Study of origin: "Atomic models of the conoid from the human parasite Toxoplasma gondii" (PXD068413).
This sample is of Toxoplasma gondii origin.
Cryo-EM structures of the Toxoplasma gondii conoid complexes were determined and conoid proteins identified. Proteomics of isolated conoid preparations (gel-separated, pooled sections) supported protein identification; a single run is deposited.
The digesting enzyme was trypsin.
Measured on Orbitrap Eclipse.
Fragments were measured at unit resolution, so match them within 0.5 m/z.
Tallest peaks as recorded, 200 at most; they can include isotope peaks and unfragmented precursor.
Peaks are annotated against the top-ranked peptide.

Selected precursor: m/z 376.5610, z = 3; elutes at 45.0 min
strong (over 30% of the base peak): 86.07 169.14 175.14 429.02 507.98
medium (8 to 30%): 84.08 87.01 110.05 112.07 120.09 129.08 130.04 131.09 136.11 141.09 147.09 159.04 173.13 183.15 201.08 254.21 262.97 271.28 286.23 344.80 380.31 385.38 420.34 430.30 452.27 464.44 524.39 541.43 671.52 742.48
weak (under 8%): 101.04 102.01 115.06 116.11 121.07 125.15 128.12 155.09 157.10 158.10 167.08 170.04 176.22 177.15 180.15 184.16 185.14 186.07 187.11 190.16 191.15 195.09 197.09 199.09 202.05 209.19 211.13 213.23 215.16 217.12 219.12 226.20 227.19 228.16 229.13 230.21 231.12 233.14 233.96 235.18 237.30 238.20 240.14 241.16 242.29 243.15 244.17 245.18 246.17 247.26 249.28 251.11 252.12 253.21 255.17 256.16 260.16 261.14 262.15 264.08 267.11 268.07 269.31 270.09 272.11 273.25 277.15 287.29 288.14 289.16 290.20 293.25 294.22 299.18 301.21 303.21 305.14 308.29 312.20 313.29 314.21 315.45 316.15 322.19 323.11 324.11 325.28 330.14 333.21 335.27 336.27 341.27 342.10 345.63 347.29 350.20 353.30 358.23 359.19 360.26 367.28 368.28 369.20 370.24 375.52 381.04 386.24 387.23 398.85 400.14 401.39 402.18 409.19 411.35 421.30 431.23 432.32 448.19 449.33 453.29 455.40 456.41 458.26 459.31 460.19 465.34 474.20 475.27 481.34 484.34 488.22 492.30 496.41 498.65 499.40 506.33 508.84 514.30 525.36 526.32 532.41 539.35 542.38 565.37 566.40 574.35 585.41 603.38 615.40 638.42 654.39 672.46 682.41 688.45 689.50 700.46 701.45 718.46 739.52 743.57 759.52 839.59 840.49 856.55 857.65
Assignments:
ion	m/z
immonium L/I	86.07
immonium F	120.09
a2	173.13
y1	175.14
b2-H2O	183.15
b2	201.08
b3-H2O or y6+++	254.21
y4++	271.28
y5++	344.80
y6++	380.31
y7++	429.02
y8++	464.44
y9++	507.98
y4-NH3	524.39
y4-NH3 isotope	525.36
y4	541.43
y4 isotope	542.38
y5	688.45
y5 isotope	689.50
y6-NH3	742.48
y6-NH3 isotope	743.57
y7	856.55
y7 isotope	857.65
Top candidate: LSAPAFPLRR (secure, 99%)
PTMs: none | Elemental formula: C52H86N16O12 | Error: +0.1 ppm | Explained intensity: 36% | Bond coverage: 7 of 9 | Protein: ABC1 family protein (TGME49_202160, S8F9D6) | Species: Toxoplasma gondii | Observed mass: 1126.661 Da | Stretches of unproven order: P7-R9